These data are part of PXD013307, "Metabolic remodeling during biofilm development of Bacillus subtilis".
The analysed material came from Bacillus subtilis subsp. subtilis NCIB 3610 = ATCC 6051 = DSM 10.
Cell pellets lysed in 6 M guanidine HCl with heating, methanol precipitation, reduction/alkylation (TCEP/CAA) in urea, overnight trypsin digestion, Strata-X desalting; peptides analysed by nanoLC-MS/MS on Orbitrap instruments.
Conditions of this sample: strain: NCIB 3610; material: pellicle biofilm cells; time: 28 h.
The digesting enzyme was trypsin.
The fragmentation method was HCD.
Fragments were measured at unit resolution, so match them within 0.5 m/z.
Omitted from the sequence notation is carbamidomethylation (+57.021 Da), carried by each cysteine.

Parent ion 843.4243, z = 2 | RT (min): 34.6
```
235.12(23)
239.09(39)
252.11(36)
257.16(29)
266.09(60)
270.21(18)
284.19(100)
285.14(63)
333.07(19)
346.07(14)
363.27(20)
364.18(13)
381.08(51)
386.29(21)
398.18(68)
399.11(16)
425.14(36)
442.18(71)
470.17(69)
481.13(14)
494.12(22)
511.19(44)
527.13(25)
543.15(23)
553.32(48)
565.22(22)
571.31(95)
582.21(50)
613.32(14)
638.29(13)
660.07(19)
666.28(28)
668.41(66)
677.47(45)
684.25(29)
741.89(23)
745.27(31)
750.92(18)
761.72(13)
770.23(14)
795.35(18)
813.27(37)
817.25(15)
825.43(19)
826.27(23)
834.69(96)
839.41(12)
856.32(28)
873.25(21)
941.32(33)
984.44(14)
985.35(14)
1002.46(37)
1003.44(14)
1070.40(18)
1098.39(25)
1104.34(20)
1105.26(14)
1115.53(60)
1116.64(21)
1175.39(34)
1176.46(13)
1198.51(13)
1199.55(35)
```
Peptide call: ANFHTLEQYALNHK
Probability: 99%
Other possibilities: none in contention
Elemental formula: C76H112N22O22 | Monoisotopic mass: 1684.8322 Da | Share of listed intensity explained: 62% | Backbone bonds with an ion: 12 of 13 | Source protein: Xylose isomerase (xylA, P0CI80) | Location: 409-422 | Species: Bacillus subtilis | Neutral mass: 1684.834 Da | Residues whose order the peaks leave open: A1-N2
Identified fragments:
y2-18 266.09
y2 284.19
b3 333.07
y3 398.18
y3 M+1 399.11
a4 442.18
b4 470.17
y4 511.19
a5 543.15
y5-17 565.22
b5 571.31
y5 582.21
b6-18 666.28
y11^2 677.47
b6 684.25
y6 745.27
y12^2 750.92
b13^2 770.23
b7-18 795.35
b7 813.27
prec-18^2 834.69
y7-17 856.32
y7 873.25
b8 941.32
y8-18 984.44
y8 1002.46
y8 M+1 1003.44
b9 1104.34
b9 M+1 1105.26
y9 1115.53
y9 M+1 1116.64
b10 1175.39
b10 M+1 1176.46
y10-18 1198.51